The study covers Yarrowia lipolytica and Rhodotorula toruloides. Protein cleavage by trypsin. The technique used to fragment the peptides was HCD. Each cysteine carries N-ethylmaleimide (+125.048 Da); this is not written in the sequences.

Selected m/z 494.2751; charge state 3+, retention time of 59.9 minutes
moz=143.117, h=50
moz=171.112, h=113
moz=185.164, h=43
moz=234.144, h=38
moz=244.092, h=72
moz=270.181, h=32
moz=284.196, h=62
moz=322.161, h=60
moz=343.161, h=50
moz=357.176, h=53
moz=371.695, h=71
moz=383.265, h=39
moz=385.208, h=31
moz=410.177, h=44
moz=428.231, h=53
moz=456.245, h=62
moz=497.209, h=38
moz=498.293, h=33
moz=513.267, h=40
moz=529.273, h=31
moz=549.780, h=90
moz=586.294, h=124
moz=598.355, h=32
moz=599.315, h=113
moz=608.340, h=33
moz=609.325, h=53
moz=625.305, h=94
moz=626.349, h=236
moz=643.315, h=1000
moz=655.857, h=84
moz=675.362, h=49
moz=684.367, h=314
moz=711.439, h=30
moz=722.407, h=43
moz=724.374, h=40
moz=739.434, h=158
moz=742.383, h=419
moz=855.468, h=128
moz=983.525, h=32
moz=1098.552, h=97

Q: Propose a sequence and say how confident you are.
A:
  IGLVDQLVGGTGHSK (confidence 0.99)

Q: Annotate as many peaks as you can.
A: a2 (143.117), b2 (171.112), y2 (234.144), int DQ (244.092), int GLV (270.181), b3 (284.196), y7 2+ (322.161), int VDQ (343.161), int DQL (357.176), y8 2+ (371.695), b4 (383.265), int GLVD (385.208), int LVDQ (456.245), b5 (498.293), y5 (529.273), y11 2+ (549.780), y6 (586.294), a6 (598.355), y12 2+ (599.315), b6-H2O (608.340), b6-NH3 (609.325), y7-H2O (625.305), b6 (626.349), y7 (643.315), y13 2+ (655.857), y14-H2O 2+ (675.362), y14 2+ (684.367), a7 (711.439), b7-NH3 (722.407), y8-H2O (724.374), b7 (739.434), y8 (742.383), y9 (855.468), y10 (983.525), y11 (1098.552)

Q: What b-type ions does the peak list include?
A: b2, b3, b4, b5, b6 and b7.

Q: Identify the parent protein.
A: ATP-dependent RNA helicase (FGENESH: predicted gene_7.208, A0A0K3CH85, Rhodotorula toruloides), residues 819 to 833; the same sequence is also encoded elsewhere (other genes: 2).

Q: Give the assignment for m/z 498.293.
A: m/z 498.293: b5, the first 5 residues (IGLVD), charge 1+.